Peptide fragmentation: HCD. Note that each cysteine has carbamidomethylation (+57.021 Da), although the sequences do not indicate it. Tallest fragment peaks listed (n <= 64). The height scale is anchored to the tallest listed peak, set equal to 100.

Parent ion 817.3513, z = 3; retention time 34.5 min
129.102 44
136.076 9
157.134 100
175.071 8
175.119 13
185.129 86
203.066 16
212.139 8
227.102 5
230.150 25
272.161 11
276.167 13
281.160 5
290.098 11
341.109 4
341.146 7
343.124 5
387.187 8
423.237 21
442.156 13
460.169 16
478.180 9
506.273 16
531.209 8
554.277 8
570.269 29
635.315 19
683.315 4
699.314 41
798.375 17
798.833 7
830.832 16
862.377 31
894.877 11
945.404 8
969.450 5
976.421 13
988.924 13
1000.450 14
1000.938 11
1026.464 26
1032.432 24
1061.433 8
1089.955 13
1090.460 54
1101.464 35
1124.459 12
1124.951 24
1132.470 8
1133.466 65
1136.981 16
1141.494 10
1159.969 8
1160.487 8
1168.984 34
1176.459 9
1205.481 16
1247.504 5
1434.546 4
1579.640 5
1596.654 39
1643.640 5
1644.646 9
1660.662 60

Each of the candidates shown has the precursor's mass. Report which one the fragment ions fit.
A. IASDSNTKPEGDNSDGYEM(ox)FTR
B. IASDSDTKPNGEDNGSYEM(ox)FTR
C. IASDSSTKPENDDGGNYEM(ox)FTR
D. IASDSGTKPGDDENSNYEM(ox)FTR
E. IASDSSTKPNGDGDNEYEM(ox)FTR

C = IASDSSTKPENDDGGNYEM(ox)FTR.

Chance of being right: 99%
Matched peaks: y1 +R (175.119) | y2 +T (276.167) | y3 +F (423.237) | y4 +M(ox) (570.269) | y5 +E (699.314) | y6 +Y (862.377) | y7 +N (976.421) | y9 +GG (1090.460) | y10 +D (1205.481) | y12 +ND (1434.546) | y14 +PE (1660.662) | y14 2+ (830.832) | y15 2+ +K (894.877) | y16 2+ +T (945.404) | y17 2+ +S (988.924) | y18 2+ +S (1032.432) | y19 2+ +D (1089.955) | y20 2+ +S (1133.466) | y21 2+ +A (1168.984) | b2 +IA (185.129) | b3 +S (272.161) | b4 +D (387.187) | y4-CH4SO (506.273) | y5-CH4SO (635.315) | y6-CH4SO (798.375) | y8-CH4SO (969.450) | y9-CH4SO (1026.464) | y10-CH4SO (1141.494) | y14-CH4SO (1596.654) | y14-NH3 (1643.640) | y14-CH4SO 2+ (798.833) | y20-CH4SO 2+ (1101.464) | y20-H2O 2+ (1124.459) | y20-NH3 2+ (1124.951) | y21-CH4SO 2+ (1136.981) | y21-H2O 2+ (1159.969) | a2 (157.134) | int(SS) (175.071) | int(SD) (203.066) | int(TK-H2O) (212.139) | int(PE) (227.102) | int(TK) (230.150) | int(SDS) (290.098) | int(PEN) (341.146) | imm. Y (136.076) | y14-NH3 13C (1644.646)